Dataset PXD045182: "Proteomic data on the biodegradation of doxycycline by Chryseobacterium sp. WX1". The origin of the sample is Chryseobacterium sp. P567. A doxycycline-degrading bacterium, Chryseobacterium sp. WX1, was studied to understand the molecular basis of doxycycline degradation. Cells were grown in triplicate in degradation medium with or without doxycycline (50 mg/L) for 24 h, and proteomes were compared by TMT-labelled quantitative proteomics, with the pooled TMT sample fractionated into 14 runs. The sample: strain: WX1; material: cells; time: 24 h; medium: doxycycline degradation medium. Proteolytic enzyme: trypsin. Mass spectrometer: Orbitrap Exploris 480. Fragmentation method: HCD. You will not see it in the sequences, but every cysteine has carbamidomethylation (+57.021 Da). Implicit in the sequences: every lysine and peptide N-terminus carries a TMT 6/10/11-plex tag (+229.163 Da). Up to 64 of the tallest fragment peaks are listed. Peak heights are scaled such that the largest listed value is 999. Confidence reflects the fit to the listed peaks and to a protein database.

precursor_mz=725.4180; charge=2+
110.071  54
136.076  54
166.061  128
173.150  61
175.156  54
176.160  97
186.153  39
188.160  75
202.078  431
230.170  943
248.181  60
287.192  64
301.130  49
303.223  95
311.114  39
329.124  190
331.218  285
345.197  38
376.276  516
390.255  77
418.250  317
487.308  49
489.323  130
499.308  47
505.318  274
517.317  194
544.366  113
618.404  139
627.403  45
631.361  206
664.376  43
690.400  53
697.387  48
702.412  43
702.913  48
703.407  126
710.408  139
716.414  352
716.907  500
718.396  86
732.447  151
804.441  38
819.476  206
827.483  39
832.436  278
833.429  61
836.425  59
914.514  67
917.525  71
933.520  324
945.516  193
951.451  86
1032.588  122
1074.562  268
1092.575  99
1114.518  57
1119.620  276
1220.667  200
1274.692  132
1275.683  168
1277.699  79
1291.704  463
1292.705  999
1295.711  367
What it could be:
1) TSVNSNIEK (prob. 99%)
Chemical formula: C56[13C]8H110N14[15N]2O21
Calculated mass: 1448.8241 Da
Cleavages seen: 8 of 8
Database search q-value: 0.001
Peak assignments:
110.071  54 unassigned
136.076  54 unassigned
166.061  128 unassigned
173.150  61 unassigned
175.156  54 unassigned
176.160  97 unassigned
186.153  39 unassigned
188.160  75 unassigned
202.078  431 unassigned
230.170  943 tag ion
248.181  60 unassigned
287.192  64 unassigned
301.130  49 unassigned
303.223  95 a1
311.114  39 unassigned
329.124  190 unassigned
331.218  285 b1
345.197  38 unassigned
376.276  516 y1
390.255  77 a2
418.250  317 b2
487.308  49 y2-H2O
489.323  130 a3
499.308  47 b3-H2O
505.318  274 y2
517.317  194 b3
544.366  113 unassigned
618.404  139 y3
627.403  45 unassigned
631.361  206 b4
664.376  43 unassigned
690.400  53 a5
697.387  48 unassigned
702.412  43 unassigned
702.913  48 unassigned
703.407  126 unassigned
710.408  139 unassigned
716.414  352 parent-H2O^2
716.907  500 parent-NH3^2
718.396  86 b5
732.447  151 y4
804.441  38 a6
819.476  206 y5
827.483  39 unassigned
832.436  278 b6
833.429  61 unassigned
836.425  59 unassigned
914.514  67 unassigned
917.525  71 a7
933.520  324 y6
945.516  193 b7
951.451  86 unassigned
1032.588  122 y7
1074.562  268 b8
1092.575  99 unassigned
1114.518  57 unassigned
1119.620  276 y8
1220.667  200 unassigned
1274.692  132 unassigned
1275.683  168 unassigned
1277.699  79 unassigned
1291.704  463 unassigned
1292.705  999 unassigned
1295.711  367 unassigned